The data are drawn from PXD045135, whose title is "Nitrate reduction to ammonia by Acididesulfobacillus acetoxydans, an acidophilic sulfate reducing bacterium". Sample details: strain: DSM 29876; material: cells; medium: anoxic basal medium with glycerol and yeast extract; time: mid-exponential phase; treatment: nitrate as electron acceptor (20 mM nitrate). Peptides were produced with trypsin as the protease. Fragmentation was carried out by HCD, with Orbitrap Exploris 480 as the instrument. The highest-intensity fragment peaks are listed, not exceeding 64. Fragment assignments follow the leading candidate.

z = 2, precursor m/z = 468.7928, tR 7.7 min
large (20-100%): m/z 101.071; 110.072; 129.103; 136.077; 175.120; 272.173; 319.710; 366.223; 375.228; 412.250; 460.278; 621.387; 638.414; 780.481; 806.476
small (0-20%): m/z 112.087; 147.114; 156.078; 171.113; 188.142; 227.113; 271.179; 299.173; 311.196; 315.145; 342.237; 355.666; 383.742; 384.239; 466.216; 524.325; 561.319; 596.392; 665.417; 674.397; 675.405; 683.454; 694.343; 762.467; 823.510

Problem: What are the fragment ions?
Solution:
mz,ion
175.120,y1
272.173,y2
638.414,y5
319.710,y5²⁺
383.742,y6²⁺
412.250,y7²⁺
171.113,b2
299.173,b3
665.417,b6
762.467,b7
621.387,y5-NH3
311.196,y5-NH3²⁺
375.228,y6-NH3²⁺
806.476,y7-NH3
460.278,precursor-NH3²⁺
101.071,immonium Q
112.087,immonium R-NH3

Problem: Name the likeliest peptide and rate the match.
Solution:
1. LGQPLRPR (99%)

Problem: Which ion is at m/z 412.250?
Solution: Identity of m/z 412.250: y7²⁺ - the last 7 residues (GQPLRPR), charge 2+.

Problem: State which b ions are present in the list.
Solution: b2, b3, b6 and b7.

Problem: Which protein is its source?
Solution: Abasic site processing protein (DEACI_0893, A0A8S0WWF1), residues 22 to 29.